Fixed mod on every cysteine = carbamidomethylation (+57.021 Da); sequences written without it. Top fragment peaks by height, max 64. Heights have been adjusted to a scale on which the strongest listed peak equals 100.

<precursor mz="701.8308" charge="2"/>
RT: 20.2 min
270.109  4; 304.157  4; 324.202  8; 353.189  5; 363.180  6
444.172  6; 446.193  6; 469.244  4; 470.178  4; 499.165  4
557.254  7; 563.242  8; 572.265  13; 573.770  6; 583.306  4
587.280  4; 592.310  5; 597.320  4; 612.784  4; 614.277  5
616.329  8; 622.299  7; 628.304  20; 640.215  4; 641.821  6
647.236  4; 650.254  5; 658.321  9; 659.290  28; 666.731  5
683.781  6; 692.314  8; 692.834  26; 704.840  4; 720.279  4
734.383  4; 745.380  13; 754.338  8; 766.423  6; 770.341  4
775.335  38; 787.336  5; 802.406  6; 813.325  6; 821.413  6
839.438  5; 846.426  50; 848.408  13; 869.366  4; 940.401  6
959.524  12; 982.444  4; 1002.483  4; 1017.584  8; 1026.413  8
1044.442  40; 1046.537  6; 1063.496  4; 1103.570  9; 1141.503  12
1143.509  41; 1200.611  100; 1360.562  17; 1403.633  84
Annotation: y5 616.329 | y6 +E 745.380 | y7 +T 846.426 | y8 +L 959.524 | y9 +S 1046.537 | y10 +G 1103.570 | y11 +P 1200.611 | y12++ +D 658.321 | b5 444.172 | b6 +L 557.254 | b8 +TE 787.336 | b10 +EQ 1044.442 | y11-NH3++ 592.310 | b10-H2O 1026.413 | precursor-H2O++ 692.834 | internal DPG 270.109
Putative peptide: SDPGSLTEEQLAR
How sure: 99%
Molecular formula: C57H95N17O24 | Calculated monoisotopic mass: 1401.6736 Da | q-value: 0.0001 | Taxon: Periconia digitata | Precursor neutral mass: 1401.647 Da | Residues the ladder does not order: E9-Q10, L11-R13

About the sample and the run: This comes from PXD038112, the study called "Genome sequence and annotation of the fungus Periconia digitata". Species sampled: Periconia digitata. The enzyme used for digestion was trypsin. MS/MS acquired on timsTOF Pro.